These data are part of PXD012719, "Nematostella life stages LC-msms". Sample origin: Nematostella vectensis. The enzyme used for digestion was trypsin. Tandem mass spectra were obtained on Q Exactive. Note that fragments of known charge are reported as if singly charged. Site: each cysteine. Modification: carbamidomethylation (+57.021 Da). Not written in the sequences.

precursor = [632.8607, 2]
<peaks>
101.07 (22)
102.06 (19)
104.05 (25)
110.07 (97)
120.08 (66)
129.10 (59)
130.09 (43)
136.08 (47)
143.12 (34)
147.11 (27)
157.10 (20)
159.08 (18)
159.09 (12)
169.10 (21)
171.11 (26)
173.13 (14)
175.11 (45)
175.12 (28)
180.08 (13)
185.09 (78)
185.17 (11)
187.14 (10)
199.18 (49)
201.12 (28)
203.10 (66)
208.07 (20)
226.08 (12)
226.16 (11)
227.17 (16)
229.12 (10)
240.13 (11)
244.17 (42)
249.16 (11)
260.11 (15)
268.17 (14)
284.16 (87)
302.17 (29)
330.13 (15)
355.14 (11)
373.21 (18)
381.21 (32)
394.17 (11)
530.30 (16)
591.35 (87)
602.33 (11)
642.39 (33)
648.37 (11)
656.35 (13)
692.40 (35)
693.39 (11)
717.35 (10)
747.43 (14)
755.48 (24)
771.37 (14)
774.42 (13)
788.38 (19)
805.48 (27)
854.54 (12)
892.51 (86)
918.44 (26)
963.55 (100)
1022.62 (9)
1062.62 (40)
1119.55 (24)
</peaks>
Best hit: TTVASLTPISFK (high, 99%)
Chemical formula: C58H97N13O18
Calculated mass: 1263.7075 Da
Intensity explained: 56%
Source protein: PKD domain-containing protein (NEMVEDRAFT_v1g245806, A7SK47)
Location: 736-747
Organism: Nematostella vectensis
Measured neutral mass: 1263.707 Da
Ion assignments:
* 147.11 = y1
* 381.21 = y3
* 591.35 = y5
* 692.40 = y6
* 805.48 = y7
* 892.51 = y8
* 963.55 = y9
* 1062.62 = y10
* 203.10 = b2
* 302.17 = b3
* 373.21 = b4
* 129.10 = y1-H2O
* 130.09 = y1-NH3
* 185.09 = b2-H2O
* 284.16 = b3-H2O
* 175.11 = a2
* 143.12 = internal VA-CO
* 159.08 = internal AS
* 171.11 = internal VA
* 173.13 = internal TV-CO
* 201.12 = internal TV
* 120.08 = imm. F